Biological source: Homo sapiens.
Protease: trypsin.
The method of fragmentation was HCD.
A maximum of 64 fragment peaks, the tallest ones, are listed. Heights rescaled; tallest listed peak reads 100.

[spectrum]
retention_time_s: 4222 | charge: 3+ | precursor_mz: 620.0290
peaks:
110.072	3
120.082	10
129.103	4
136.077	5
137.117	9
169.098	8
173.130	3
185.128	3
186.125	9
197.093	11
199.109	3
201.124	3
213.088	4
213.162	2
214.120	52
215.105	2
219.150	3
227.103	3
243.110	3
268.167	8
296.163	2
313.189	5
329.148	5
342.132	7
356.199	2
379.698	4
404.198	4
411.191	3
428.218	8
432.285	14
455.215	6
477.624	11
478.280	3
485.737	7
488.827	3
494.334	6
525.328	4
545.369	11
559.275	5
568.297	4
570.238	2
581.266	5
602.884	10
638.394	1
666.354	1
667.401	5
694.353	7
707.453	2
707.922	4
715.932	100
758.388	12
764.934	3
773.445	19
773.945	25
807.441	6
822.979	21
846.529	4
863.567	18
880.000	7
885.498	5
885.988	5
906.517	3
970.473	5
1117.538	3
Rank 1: VNVDPEDLIPKLPRPR
Chance of being right: 99%
Next best: none
Modifications: none
Monoisotopic mass: 1857.0472 Da
Precursor error: +9.6 ppm
Explained intensity: 69%
Cleavages seen: 10 of 15
Protein match: Ribosome biogenesis protein BOP1 (BOP1, Q14137)
Protein positions: 381-396
Order not fixed by the main ion series: P10-L12, P13-R16
Fragment annotation:
  715.932 y12++
  214.120 b2
  773.945 y13++ isotope
  822.979 y14++
  773.445 y13++
  863.567 y7
  432.285 y7++
  545.369 y9++
  197.093 b2-NH3
  602.884 y10++
  186.125 a2
  428.218 b4
  880.000 y15++
  342.132 int DPE
  455.215 int PEDL
  667.401 y11++
  329.148 int NVD
  313.189 b3
  213.088 int DP
  525.328 y4
  568.297 int PEDLI
  846.529 y7-NH3
  488.827 y8++
  764.934 y13-NH3++
  411.191 b4-NH3
  199.109 int PE-CO
  227.103 int PE
  296.163 b3-NH3
  215.105 int VD